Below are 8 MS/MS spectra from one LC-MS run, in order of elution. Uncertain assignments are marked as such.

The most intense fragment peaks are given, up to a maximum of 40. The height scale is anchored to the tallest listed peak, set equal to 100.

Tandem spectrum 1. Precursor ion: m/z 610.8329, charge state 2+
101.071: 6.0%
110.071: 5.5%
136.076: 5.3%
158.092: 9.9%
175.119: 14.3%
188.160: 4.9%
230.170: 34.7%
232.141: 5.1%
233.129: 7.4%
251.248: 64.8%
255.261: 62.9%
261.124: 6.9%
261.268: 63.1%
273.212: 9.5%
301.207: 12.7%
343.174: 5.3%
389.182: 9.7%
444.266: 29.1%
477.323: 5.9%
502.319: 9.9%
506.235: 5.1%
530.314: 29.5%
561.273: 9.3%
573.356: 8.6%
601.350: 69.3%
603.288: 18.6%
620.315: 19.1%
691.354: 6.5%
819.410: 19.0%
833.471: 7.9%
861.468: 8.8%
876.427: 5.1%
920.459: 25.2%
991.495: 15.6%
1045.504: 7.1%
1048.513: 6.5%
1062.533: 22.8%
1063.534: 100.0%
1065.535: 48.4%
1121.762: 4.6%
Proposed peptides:
#1 (+229.16)-ATGAAPYQGR [confident]
Modifications: a TMT 6/10/11-plex tag on the N-terminus
Monoisotopic mass: 1219.6512 Da
Protein match: Alanine--tRNA ligase (MGAL_10B044432, A0A8B6C9A5)
Position in protein: 272-281
Taxon: Mytilus galloprovincialis
Peak labels: 175.119: y1 +R; 232.141: y2 +G; 620.315: y5 +PYQ; 691.354: y6 +A; 819.410: y8 +GA; 920.459: y9 +T; 301.207: b1 +(+229.16)-A; 530.314: b4 +TGA; 601.350: b5 +A; 861.468: b7 +PY; 158.092: y1-NH3; 343.174: y3-NH3; 506.235: y4-NH3; 603.288: y5-NH3; 273.212: a1; 502.319: a4; 573.356: a5; 833.471: a7; 389.182: PYQ internal; 101.071: imm. Q; 136.076: imm. Y; 230.170: cleaved tag

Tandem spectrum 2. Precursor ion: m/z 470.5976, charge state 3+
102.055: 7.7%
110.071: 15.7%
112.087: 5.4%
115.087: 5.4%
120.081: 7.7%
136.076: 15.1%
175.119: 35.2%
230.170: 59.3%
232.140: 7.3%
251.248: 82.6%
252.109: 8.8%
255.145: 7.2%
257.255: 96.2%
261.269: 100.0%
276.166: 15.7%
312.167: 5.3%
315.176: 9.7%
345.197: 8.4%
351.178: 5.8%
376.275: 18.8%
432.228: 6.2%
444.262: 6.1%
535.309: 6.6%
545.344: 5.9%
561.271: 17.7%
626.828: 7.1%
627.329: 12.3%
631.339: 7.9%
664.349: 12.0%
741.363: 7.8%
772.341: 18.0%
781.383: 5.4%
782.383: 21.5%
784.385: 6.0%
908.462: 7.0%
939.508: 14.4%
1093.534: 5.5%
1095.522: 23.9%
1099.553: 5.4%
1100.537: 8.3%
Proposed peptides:
#1 (+229.16)-DSEYK(+229.16)GPR [probable]
Modifications: a TMT 6/10/11-plex tag on the N-terminus and a TMT 6/10/11-plex tag on K5
Monoisotopic mass: 1408.7716 Da
Protein match: Protein disulfide-isomerase (MGAL_10B042352, A0A8B6BL85)
Position in protein: 239-246
Taxon: Mytilus galloprovincialis
Peak labels: 175.119: y1 +R; 345.197: b1 +(+229.16)-D; 432.228: b2 +S; 561.271: b3 +E; 255.145: y2-NH3; 312.167: y3-NH3; 102.055: imm. E; 112.087: imm. R-NH3; 136.076: imm. Y; 230.170: cleaved tag

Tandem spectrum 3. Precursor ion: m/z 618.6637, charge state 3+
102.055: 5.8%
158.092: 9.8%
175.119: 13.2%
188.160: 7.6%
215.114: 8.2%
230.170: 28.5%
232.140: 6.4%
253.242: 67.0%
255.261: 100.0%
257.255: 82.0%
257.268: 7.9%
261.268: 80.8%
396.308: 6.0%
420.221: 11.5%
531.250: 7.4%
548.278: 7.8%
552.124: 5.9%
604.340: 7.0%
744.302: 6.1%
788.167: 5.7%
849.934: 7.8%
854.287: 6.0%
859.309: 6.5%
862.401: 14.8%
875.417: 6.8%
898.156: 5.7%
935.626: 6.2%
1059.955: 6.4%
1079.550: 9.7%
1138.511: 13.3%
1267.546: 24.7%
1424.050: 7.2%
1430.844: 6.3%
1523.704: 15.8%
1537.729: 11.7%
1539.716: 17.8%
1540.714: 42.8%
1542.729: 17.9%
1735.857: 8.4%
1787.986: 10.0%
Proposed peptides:
#1 (+229.16)-K(+229.16)EFENEAQSTGR [confident]
Modifications: a TMT 6/10/11-plex tag on the N-terminus and a TMT 6/10/11-plex tag on K1
Monoisotopic mass: 1852.9685 Da
Protein match: Chitinase (MGAL_10B011219, A0A8B6E560)
Position in protein: 427-438
Taxon: Mytilus galloprovincialis
Peak labels: 175.119: y1 +R; 232.140: y2 +G; 420.221: y4 +ST; 548.278: y5 +Q; 862.401: y8 +NEA; 1138.511: y10 +FE; 1267.546: y11 +E; 158.092: y1-NH3; 215.114: y2-NH3; 531.250: y5-NH3; 102.055: imm. E; 230.170: cleaved tag

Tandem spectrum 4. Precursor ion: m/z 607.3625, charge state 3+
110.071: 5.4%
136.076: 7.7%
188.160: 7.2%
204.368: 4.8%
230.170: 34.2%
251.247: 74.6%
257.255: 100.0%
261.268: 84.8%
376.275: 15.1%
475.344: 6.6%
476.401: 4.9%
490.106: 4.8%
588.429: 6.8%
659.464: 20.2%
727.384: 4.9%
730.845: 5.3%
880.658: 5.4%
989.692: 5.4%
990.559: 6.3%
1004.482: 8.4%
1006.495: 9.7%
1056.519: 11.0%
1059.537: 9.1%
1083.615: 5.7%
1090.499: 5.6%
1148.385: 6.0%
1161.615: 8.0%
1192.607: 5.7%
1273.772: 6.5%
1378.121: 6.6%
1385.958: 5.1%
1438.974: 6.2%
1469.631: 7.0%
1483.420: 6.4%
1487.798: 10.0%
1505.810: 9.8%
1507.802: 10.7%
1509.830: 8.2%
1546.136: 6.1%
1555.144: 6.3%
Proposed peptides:
#1 (+229.16)-QK(+229.16)DESDAIVK(+229.16) [probable]
Modifications: a TMT 6/10/11-plex tag on the N-terminus, a TMT 6/10/11-plex tag on K2 and a TMT 6/10/11-plex tag on K10
Monoisotopic mass: 1819.0660 Da
Protein match: Centrosomal protein CEP135 (MGAL_10B079780, A0A8B6DNA3)
Position in protein: 96-105
Taxon: Mytilus galloprovincialis
Peak labels: 376.275: y1 +K(+229.16); 475.344: y2 +V; 588.429: y3 +I; 659.464: y4 +A; 990.559: y7 +ESD; 1161.615: b6; 230.170: cleaved tag

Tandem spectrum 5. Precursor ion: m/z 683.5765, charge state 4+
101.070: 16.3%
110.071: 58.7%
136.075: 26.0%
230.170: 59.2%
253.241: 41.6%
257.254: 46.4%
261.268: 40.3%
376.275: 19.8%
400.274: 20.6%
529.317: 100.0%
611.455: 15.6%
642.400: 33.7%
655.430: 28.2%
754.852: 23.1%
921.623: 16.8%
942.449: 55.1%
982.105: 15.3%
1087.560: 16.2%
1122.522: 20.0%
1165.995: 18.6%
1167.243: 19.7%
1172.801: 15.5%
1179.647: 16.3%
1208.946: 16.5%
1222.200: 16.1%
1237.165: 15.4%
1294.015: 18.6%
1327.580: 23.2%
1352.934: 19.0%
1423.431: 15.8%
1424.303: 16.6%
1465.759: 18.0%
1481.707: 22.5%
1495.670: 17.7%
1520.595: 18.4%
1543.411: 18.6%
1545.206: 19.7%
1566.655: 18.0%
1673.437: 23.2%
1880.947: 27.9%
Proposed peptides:
#1 (+229.16)-VAELQSDDYHMDRPLYYAC(+57.02)R [probable]
Modifications: a TMT 6/10/11-plex tag on the N-terminus and carbamidomethylation on C19
Monoisotopic mass: 2730.2733 Da
Protein match: Golgi apparatus protein 1 (MGAL_10B091160, A0A8B6HJY5)
Position in protein: 290-309
Taxon: Mytilus galloprovincialis
Peak labels: 942.449: y7; 400.274: b2 +(+229.16)-VA; 529.317: b3 +E; 642.400: b4 +L; 1327.580: y10-NH3; 101.070: imm. Q; 110.071: imm. H; 136.075: imm. Y; 230.170: cleaved tag

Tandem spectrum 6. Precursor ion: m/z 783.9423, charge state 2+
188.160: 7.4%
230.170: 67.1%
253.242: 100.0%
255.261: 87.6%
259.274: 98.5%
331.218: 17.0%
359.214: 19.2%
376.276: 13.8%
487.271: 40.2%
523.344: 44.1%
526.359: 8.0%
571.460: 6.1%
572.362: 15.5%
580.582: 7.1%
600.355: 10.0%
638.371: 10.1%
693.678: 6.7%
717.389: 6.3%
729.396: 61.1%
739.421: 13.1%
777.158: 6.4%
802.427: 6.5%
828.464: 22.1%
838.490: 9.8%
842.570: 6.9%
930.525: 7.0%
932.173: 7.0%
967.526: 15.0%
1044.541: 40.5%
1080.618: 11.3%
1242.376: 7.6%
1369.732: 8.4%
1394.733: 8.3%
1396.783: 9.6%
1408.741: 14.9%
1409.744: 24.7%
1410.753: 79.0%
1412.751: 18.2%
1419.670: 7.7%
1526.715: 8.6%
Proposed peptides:
#1 (+229.16)-EQLEVTDFK(+229.16) [confident]
Modifications: a TMT 6/10/11-plex tag on the N-terminus and a TMT 6/10/11-plex tag on K9
Monoisotopic mass: 1565.8707 Da
Protein match: Kinesin-like protein 6 (MGAL_10B076304, A0A8B6FW02)
Position in protein: 701-709
Taxon: Mytilus galloprovincialis
Peak labels: 376.276: y1 +K(+229.16); 523.344: y2 +F; 638.371: y3 +D; 739.421: y4 +T; 838.490: y5 +V; 967.526: y6 +E; 1080.618: y7 +L; 359.214: b1 +(+229.16)-E; 487.271: b2 +Q; 600.355: b3 +L; 729.396: b4 +E; 828.464: b5 +V; 1044.541: b7 +TD; 331.218: a1; 572.362: a3; 230.170: cleaved tag

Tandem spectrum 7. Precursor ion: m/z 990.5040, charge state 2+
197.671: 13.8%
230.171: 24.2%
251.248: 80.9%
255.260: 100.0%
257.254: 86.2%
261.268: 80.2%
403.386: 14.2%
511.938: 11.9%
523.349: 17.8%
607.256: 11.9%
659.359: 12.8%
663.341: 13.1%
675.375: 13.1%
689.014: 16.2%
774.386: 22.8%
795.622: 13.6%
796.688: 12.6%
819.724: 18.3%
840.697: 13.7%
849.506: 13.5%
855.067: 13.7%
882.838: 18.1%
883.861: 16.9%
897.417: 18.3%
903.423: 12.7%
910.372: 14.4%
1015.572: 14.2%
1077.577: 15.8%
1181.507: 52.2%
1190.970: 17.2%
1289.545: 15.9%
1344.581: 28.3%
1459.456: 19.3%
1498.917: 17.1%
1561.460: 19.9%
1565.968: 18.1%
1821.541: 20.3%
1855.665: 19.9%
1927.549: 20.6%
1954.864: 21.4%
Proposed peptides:
#1 (+42.01)-GSK(+229.16)DDEYDYLFK(+229.16) [confident]
Modifications: acetylation on the N-terminus, a TMT 6/10/11-plex tag on K3 and a TMT 6/10/11-plex tag on K12
Monoisotopic mass: 1978.9930 Da
Protein match: Ras-related protein Rab-11A (MGAL_10B039639, A0A8B6FM48)
Position in protein: 2-13
Taxon: Mytilus galloprovincialis
Peak labels: 523.349: y2 +FK(+229.16); 1077.577: y6; 659.359: b4; 774.386: b5 +D; 903.423: b6 +E; 1181.507: b8 +YD; 1344.581: b9 +Y; 230.171: cleaved tag

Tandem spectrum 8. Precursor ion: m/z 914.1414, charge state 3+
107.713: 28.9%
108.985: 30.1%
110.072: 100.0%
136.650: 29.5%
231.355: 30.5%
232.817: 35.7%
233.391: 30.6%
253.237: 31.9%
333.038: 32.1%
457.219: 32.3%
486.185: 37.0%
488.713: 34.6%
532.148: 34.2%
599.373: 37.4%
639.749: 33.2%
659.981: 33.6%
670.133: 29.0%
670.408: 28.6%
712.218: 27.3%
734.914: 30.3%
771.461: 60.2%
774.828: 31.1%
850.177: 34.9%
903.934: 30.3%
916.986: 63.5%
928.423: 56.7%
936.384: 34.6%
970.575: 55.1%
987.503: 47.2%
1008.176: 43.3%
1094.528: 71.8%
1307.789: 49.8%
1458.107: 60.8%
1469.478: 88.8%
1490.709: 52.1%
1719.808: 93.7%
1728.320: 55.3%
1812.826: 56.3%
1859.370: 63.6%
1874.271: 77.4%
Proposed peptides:
#1 (+229.16)-ANLAATHIGPETLEEAVQDYVNR [possible]
Peak labels: 1719.808: y15; 599.373: b4; 670.408: b5 +A; 771.461: b6 +T; 110.072: imm. H

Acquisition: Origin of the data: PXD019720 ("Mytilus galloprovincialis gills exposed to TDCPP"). The specimen is from Mytilus galloprovincialis. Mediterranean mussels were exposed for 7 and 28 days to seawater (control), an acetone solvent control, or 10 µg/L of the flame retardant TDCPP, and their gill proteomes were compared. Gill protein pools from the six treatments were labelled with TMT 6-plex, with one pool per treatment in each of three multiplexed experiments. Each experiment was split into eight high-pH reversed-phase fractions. The sample: run type: fraction series; material: gills; mixed conditions: control, solvent control (acetone) and TDCPP 10 µg/L at 7 and 28 days; extract: high pH reversed-phase peptide fraction; fraction: fraction 3. Digestion was done with trypsin. Which instrument? LTQ Orbitrap Elite.